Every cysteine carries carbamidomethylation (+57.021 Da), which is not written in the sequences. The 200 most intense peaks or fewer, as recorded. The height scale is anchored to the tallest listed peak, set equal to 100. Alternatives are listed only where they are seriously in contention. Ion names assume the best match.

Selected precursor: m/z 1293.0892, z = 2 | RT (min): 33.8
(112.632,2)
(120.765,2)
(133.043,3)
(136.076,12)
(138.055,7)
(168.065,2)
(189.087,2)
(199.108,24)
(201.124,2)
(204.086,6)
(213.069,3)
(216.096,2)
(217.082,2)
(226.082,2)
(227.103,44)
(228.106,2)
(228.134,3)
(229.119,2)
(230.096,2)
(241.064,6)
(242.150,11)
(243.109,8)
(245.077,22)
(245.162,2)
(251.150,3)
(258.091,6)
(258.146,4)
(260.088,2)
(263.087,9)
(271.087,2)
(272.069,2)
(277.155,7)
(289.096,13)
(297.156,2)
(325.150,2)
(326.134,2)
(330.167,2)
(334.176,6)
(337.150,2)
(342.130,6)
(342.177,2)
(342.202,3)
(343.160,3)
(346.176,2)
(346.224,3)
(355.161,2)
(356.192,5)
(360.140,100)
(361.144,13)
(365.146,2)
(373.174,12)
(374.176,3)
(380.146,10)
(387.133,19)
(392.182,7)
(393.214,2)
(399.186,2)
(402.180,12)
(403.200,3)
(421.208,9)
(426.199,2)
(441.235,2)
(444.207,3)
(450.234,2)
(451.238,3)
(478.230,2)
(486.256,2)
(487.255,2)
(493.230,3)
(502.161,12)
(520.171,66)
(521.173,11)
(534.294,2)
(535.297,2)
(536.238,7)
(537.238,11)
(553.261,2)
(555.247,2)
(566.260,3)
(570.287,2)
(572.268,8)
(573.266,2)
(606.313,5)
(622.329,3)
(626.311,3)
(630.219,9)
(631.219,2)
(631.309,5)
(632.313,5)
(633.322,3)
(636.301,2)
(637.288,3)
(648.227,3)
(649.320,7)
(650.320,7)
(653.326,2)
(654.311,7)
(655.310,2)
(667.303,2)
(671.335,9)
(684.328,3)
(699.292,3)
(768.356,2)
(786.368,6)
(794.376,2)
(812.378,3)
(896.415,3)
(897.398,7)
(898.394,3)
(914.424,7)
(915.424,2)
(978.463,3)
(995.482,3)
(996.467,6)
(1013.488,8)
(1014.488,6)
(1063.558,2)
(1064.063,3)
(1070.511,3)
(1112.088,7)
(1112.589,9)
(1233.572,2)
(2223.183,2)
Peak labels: 263.087 y2 +ED, 360.140 y3 +P, 520.171 y4 +C, 648.227 y5 +Q, 217.082 b2 +SE, 330.167 b3 +L, 444.207 b4 +N, 572.268 b5 +Q, 671.335 b6 +V, 786.368 b7 +D, 914.424 b8 +Q, 1013.488 b9 +V, 1070.511 b10 +G, 1233.572 b11 +Y, 245.077 y2-H2O, 342.130 y3-H2O, 502.161 y4-H2O, 630.219 y5-H2O, 426.199 b4-H2O, 555.247 b5-NH3, 653.326 b6-H2O, 654.311 b6-NH3, 768.356 b7-H2O, 896.415 b8-H2O, 897.398 b8-NH3, 995.482 b9-H2O, 996.467 b9-NH3, 189.087 a2, 199.108 int. PE-CO, 201.124 int. VT, 227.103 int. PE, 228.134 int. LN, 229.119 int. DI, 230.096 int. CP-CO, 242.150 int. LQ, 243.109 int. NQ, 258.091 int. CP, 289.096 int. QC, 342.177 int. NQV, 342.202 int. DIL, 343.160 int. QVD, 356.192 int. LNQ, 380.146 int. TYD, 387.133 int. CPE, 392.182 int. YDI, 402.180 int. LQC, 421.208 int. GYVT, 493.230 int. TYDI, 133.043 imm(C(cam)), 136.076 imm(Y), 228.106 int. PE+i, 361.144 y3+i, 521.173 y4+i, 573.266 b5+i, 631.219 y5-H2O+i, 655.310 b6-NH3+i, 898.394 b8-NH3+i, 915.424 b8+i, 1014.488 b9+i
Candidate: SELNQVDQVGYVTYDILQCPED - 99%
Mods: only the fixed ones | Elemental formula: C111H169N27O42S | Calculated monoisotopic mass: 2584.1639 Da | Intensity explained: 72% | Bond coverage: 14 of 21 | Protein's organism: Homo sapiens | Observed mass: 2584.164 Da

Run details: The biological source of the sample is Homo sapiens. Recorded for this sample: material: sputum. Proteolysis was carried out with trypsin. Spectra were acquired on Q Exactive HF.